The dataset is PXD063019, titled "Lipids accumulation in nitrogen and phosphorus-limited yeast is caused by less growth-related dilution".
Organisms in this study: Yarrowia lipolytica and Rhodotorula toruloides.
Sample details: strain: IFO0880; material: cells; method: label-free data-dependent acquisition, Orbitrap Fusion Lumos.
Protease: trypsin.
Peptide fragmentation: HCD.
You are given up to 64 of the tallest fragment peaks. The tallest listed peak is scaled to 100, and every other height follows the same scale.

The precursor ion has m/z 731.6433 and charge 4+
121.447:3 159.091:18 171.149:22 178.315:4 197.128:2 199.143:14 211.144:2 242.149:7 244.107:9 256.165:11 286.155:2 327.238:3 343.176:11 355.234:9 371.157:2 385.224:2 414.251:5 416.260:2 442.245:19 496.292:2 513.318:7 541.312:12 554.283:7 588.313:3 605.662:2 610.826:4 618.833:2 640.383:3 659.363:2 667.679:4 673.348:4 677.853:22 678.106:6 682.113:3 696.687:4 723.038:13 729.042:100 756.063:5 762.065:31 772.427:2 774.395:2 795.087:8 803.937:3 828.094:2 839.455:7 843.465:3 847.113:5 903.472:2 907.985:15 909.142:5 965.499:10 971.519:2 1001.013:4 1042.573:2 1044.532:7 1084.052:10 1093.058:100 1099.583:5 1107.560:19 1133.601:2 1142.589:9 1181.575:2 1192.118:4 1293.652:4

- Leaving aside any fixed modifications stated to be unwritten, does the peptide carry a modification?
  Yes. Modification list: deamidation on N11.

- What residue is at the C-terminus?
  R, arginine.

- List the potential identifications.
  1. VVWGVVVPSAN(deam)HATVIGHGAQALQDLQR, 98%

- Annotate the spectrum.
  729.042: y21+++, 1093.058: y21++, 762.065: y22+++, 171.149: a2, 442.245: b4, 159.091: immonium W, 907.985: y17++, 199.143: b2, 541.312: b5, 256.165: GVV internal, 343.176: VWG internal, 965.499: y18++, 1084.052: y21-H2O++, 1142.589: y22++, 244.107: WG internal, 355.234: GVVV internal, 795.087: y23+++, 1044.532: y20++, 242.149: LQ internal, 839.455: y16++, 513.318: a5, 1099.583: y10, 847.113: y25+++, 414.251: a4, 909.142: y26+++, 1192.118: y23++, 667.679: y19+++, 1001.013: y19++, 1293.652: y12, 696.687: y20+++, 682.113: y26++++, 640.383: b6, 803.937: y15++, 843.465: y7, 971.519: y8, 772.427: y6, 197.128: VP internal, 416.260: y3, 618.833: y11++, 286.155: y2-NH3, 385.224: b3, 1042.573: y9, 1133.601: y22-H2O++, 605.662: y17+++, 371.157: PSAN(deam) internal